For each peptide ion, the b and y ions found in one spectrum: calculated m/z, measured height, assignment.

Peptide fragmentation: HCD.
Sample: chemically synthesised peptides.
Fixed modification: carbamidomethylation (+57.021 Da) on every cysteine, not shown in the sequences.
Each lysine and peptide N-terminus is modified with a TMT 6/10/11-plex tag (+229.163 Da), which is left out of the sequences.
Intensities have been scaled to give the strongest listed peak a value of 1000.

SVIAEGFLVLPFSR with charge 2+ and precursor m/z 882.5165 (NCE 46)
175.12/310 [y1]
262.15/90 [y2]
317.20/1000 [b1]
409.22/20 [y3]
416.27/670 [b2]
506.27/290 [y4]
529.35/390 [b3]
600.39/240 [b4]
619.36/80 [y5]
718.42/30 [y6]
729.43/160 [b5]
786.46/370 [b6]
831.51/30 [y7]
933.52/180 [b7]
1035.60/60 [y9]
1046.61/50 [b8]
1145.68/10 [b9]
1164.64/20 [y10]
1235.68/30 [y11]
1348.76/10 [y12]

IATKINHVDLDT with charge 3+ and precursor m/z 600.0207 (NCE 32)
120.07/30 [y1]
235.09/75 [y2]
343.25/30 [b1]
436.80/134 [b4^2+]
493.34/164 [b5^2+]
550.37/1000 [b6^2+]
618.90/657 [b7^2+]
668.43/105 [b8^2+]
725.94/179 [b9^2+]
840.00/45 [b11^2+]

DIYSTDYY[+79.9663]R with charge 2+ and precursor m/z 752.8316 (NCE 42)
175.12/510 [y1]
345.20/1000 [b1]
418.15/80 [y2]
458.28/370 [b2]
581.21/640 [y3]
621.34/230 [b3]
696.24/50 [y4]
708.38/110 [b4]
797.29/40 [y5]
809.42/30 [b5]
884.32/70 [y6]
924.45/300 [b6]
1047.38/50 [y7]
1087.51/30 [b7]
1160.47/80 [y8]
1330.54/20 [b8]

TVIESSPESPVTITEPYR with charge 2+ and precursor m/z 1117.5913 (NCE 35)
175.12/300 [y1]
331.22/720 [b1]
430.29/1000 [b2]
435.24/780 [y3]
543.37/630 [b3]
665.33/110 [y5]
672.41/800 [b4]
759.45/430 [b5]
778.41/130 [y6]
846.48/510 [b6]
879.46/110 [y7]
1072.57/250 [b8]
1075.58/290 [y9]
1159.60/320 [b9]
1162.61/400 [y10]
1355.73/130 [b11]
1388.71/920 [y12]
1475.74/320 [y13]
1562.77/590 [y14]
1691.81/390 [y15]
1804.90/300 [y16]
1903.96/160 [y17]

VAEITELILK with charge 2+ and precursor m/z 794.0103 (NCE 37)
329.24/790 [b1]
376.28/890 [y1]
400.28/420 [b2]
489.36/730 [y2]
529.32/1000 [b3]
602.44/360 [y3]
642.40/390 [b4]
715.53/240 [y4]
743.45/200 [b5]
844.57/120 [y5]
872.49/490 [b6]
945.62/290 [y6]
985.58/440 [b7]
1058.70/130 [y7]
1098.66/250 [b8]
1187.74/80 [y8]
1211.74/80 [b9]
1258.78/190 [y9]

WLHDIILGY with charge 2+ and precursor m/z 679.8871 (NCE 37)
182.08/20 [y1]
239.10/20 [y2]
391.21/1000 [b4^2+]
416.25/30 [b1]
447.76/160 [b5^2+]
504.30/20 [b6^2+]
529.33/90 [b2]
666.39/30 [b3]
781.42/170 [b4]
894.50/50 [b5]
1007.59/20 [b6]